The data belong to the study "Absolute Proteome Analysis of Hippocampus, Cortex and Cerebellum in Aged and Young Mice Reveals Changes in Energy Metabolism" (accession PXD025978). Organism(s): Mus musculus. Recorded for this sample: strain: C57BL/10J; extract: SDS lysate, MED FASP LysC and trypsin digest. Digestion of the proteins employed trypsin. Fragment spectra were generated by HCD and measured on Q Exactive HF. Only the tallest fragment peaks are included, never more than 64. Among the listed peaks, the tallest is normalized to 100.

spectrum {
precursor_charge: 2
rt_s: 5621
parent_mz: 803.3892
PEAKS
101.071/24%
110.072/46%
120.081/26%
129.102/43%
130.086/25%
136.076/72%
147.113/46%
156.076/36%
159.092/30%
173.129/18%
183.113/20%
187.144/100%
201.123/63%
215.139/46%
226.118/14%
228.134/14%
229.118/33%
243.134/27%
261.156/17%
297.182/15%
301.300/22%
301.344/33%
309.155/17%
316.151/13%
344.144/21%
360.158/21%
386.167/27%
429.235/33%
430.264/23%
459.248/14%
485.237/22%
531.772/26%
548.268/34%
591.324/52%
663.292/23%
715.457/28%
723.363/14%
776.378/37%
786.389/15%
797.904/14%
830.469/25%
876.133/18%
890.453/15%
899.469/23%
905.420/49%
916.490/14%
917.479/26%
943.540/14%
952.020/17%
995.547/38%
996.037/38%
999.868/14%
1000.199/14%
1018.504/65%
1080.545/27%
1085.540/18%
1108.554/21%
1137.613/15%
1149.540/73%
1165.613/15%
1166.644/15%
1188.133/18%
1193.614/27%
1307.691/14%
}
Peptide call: LDN(deam)LMLELDGTENK
How sure: 99%
Mods: deamidation on N3
Molecular formula: C67H112N16O27S
Theoretical neutral mass: 1604.7604 Da
Cleavages seen: 10 of 13
Organism: Mus musculus
Measured neutral mass: 1604.764 Da
Residues the ladder does not order: L1-D2, G10-E12
Peak labels: y1 +K = 147.113, y2 +N = 261.156, y5 +GTE = 548.268, y6 +D = 663.292, y7 +L = 776.378, y8 +E = 905.420, y9 +L = 1018.504, y10 +M = 1149.540, b2 +LD = 229.118, b3 +N(deam) = 344.144, y1-18 = 129.102, y1-17 = 130.086, a2 = 201.123, a3 = 316.151, int N(deam)LM = 360.158